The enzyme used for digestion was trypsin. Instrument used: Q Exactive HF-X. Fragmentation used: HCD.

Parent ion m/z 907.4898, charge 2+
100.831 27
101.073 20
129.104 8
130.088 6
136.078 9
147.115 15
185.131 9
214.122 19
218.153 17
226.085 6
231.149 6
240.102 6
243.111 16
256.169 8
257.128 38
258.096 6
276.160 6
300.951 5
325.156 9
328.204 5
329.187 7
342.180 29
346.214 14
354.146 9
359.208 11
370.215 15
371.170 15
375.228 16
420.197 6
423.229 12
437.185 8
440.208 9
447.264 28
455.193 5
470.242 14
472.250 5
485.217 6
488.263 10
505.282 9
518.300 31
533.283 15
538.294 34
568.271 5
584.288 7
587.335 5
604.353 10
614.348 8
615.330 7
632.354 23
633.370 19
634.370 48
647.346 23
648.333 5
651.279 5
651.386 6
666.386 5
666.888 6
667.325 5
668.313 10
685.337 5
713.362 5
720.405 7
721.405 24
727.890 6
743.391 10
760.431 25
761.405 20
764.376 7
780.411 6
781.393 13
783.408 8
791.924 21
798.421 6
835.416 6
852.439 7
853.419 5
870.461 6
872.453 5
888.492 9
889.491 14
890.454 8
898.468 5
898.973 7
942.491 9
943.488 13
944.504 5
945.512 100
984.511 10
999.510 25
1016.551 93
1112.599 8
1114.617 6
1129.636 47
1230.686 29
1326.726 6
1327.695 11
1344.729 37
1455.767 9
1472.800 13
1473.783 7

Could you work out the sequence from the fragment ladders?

With m/z 907.4898 and charge 2+, the precursor has a neutral mass of 1812.965 Da.

The y-ion series, read from the C-terminus, with a start of 19.018 (water plus a proton):
y1 147.115: +128.097 = K
y2 218.153: +71.038 = A
y3 346.214: +128.061 = Q
y4 447.264: +101.050 = T
y5 518.300: +71.036 = A
y6 647.346: +129.046 = E
y7 760.431: +113.085 = L/I
y8 888.492: +128.061 = Q
y9 945.512: +57.020 = G
y10 1016.551: +71.039 = A
y11 1129.636: +113.085 = L/I
y12 1230.686: +101.050 = T
y13 1344.729: +114.043 = N
y14 1472.800: +128.071 = Q
End of the y ladder to MH+: 341.17 = residues not identified by this step

b series, read from the N-terminus, beginning at a proton (1.007):
b2 214.122: +213.115 = a gap, perhaps G + R, or N + V
b3 342.180: +128.058 = Q
b4 470.242: +128.062 = Q
b5 584.288: +114.046 = N
b6 685.337: +101.049 = T
b7 798.421: +113.084 = L/I

That gives [213.115 Da]QQNTLAGQLEATQAK; these steps do not settle the rest. L is written for L/I.

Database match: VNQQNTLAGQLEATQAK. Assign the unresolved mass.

213.115 Da is VN, whose residues add up to 213.111.
Its calculated mass is 1812.933 Da, and the precursor gives 1812.965.

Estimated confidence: 99%
Peak identities: Imm-Q = 101.073; y1-18 = 129.104; y1-17 = 130.088; y1 = 147.115; b2 = 214.122; y2 = 218.153; internal-NQ = 243.111; internal-QQ = 257.128; b3-17 = 325.156; y3-18 = 328.204; y3-17 = 329.187; b3 = 342.180; y3 = 346.214; internal-LAGQ = 370.215; internal-NQQ = 371.170; y4 = 447.264; b4 = 470.242; internal-NQQN = 485.217; y5 = 518.300; b5 = 584.288; y6 = 647.346; b6-18 = 667.325; b6-17 = 668.313; b6 = 685.337; y14-18^2 = 727.890; y7 = 760.431; b7-18 = 780.411; b7-17 = 781.393; y15-18^2 = 791.924; b7 = 798.421; b8-17 = 852.439; y8 = 888.492; parent-17^2 = 898.973; y9 = 945.512; y10 = 1016.551; y11 = 1129.636; y12 = 1230.686; y13-18 = 1326.726; y13-17 = 1327.695; y13 = 1344.729; y14-17 = 1455.767; y14 = 1472.800
Another precursor seems to contribute: IAAVAKEDGEPC(cam)VTYIGPNGAGHYVK [z=3] - b2 = 185.131; b3 = 256.169; y9 = 942.491; b10 = 984.511; y10 = 999.510; y11 = 1112.599